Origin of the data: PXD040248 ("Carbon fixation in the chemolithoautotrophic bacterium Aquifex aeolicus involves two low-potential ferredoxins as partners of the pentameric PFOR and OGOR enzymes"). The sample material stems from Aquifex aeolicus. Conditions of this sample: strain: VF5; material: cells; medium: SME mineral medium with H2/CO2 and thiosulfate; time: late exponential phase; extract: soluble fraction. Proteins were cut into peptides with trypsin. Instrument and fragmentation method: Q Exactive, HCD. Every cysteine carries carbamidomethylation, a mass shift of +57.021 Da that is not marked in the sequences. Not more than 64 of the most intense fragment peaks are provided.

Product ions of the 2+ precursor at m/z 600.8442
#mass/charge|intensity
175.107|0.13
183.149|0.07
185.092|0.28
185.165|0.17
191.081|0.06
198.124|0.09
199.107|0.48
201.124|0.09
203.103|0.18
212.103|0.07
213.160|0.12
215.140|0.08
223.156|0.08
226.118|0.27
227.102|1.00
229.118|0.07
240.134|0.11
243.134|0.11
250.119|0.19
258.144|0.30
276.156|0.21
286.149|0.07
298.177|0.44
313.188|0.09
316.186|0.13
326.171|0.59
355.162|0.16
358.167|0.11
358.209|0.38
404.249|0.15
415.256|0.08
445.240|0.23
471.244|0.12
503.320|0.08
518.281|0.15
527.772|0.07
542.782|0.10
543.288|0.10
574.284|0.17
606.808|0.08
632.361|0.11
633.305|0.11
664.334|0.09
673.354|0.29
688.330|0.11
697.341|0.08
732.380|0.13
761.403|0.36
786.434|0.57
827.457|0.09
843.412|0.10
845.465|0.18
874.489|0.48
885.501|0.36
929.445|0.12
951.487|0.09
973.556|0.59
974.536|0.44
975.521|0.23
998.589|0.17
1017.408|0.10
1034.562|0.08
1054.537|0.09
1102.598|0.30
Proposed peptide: TTLVIVESPNK (almost certain, 99%)
Chemical formula: C53H93N13O18; Calculated mass: 1199.6762 Da; Source protein: Reverse gyrase 2 (rgy2, O67226); Location: 587-597; Taxon: Aquifex aeolicus; Order taken from the database: P9-K11
Explained peaks: y7 at 786.434 | b3-H2O at 298.177 | y3 at 358.209 | y8 at 885.501 | y6 at 673.354 | b2-H2O at 185.092 | y4 at 445.240 | b2 at 203.103 | y5 at 574.284 | y9 at 998.589 | a2 at 175.107 | b3 at 316.186 | b4 at 415.256